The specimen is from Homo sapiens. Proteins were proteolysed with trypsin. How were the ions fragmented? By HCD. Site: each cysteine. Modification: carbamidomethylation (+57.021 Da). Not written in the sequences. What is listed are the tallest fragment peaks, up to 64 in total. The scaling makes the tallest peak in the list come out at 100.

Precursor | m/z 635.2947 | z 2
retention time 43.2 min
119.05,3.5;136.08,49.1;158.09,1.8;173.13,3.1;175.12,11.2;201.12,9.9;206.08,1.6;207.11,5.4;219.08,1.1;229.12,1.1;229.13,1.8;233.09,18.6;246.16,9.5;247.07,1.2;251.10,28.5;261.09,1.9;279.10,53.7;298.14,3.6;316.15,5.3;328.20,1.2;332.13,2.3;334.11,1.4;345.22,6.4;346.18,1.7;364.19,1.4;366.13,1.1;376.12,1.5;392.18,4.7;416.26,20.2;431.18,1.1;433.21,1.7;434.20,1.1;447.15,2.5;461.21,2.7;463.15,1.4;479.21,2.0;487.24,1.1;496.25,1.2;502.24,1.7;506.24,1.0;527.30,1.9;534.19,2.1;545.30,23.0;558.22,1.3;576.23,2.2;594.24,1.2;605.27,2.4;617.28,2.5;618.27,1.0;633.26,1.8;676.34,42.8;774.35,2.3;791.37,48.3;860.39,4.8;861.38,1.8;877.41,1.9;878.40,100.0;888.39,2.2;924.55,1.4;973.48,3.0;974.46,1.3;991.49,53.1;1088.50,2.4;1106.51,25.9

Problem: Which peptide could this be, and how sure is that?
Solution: {"YDLSDMQ[+0.9840]AVAR": "almost certain, 99%"}

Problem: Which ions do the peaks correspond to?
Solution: imm. Y 136.08, y1-NH3 158.09, LS-CO internal 173.13, y1 175.12, LS internal 201.12, DM-CO internal 219.08, DL internal 229.12, y2-NH3 229.13, y2 246.16, DM internal 247.07, a2 251.10, b2-H2O 261.09, b2 279.10, DLS-H2O internal 298.14, DLS internal 316.15, y3-NH3 328.20, MQ[+0.9840]A internal 332.13, SDM internal 334.11, y3 345.22, a3 364.19, DMQ[+0.9840] internal 376.12, b3 392.18, y4 416.26, DLSD internal 431.18, DMQ[+0.9840]A internal 447.15, b4-H2O 461.21, SDMQ[+0.9840] internal 463.15, b4 479.21, y9 2+ 496.25, y5 545.30, b5-H2O 576.23, b5 594.24, y6 676.34, y7-NH3 774.35, y7 791.37, y8-H2O 860.39, y8-NH3 861.38, y8 878.40, y9-H2O 973.48, y9-NH3 974.46, y9 991.49, y10-H2O 1088.50, y10 1106.51

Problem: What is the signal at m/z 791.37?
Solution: The ion at m/z 791.37 is y7, corresponding to the last 7 residues (DMQAVAR), charge 1+.